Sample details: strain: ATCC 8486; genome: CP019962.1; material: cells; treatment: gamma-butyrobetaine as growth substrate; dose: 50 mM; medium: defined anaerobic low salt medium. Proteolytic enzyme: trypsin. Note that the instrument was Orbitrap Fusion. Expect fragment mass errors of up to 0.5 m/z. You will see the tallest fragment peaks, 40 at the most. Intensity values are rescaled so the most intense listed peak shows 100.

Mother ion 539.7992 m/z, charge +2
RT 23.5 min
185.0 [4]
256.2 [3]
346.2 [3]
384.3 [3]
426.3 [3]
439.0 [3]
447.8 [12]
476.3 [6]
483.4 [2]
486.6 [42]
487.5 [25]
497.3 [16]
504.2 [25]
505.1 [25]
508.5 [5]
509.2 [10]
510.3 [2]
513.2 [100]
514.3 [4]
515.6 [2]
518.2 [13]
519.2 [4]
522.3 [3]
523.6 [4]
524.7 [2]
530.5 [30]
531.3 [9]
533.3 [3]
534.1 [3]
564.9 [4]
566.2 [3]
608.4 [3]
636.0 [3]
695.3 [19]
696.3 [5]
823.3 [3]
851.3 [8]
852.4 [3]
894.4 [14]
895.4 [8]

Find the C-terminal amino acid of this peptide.
Lysine, i.e. K.

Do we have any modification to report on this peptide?
No reportable modification.

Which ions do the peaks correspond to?
y4: 346.2
y5 +Y: 509.2
y6 +V: 608.4
y7 +S: 695.3
y8 +Q: 823.3
y9 +A: 894.4
y9^2+: 447.8
y10^2+ +A: 483.4
b2 +LA: 185.0
b3 +A: 256.2
b4 +Q: 384.3
prec-H2O^2+: 530.5
y5 isotope: 510.3
y7 isotope: 696.3
y9 isotope: 895.4

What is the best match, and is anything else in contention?
LAAQSVYGAAK, high

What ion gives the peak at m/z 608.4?
The m/z 608.4 peak is y6, meaning the last 6 residues (VYGAAK), charge 1+.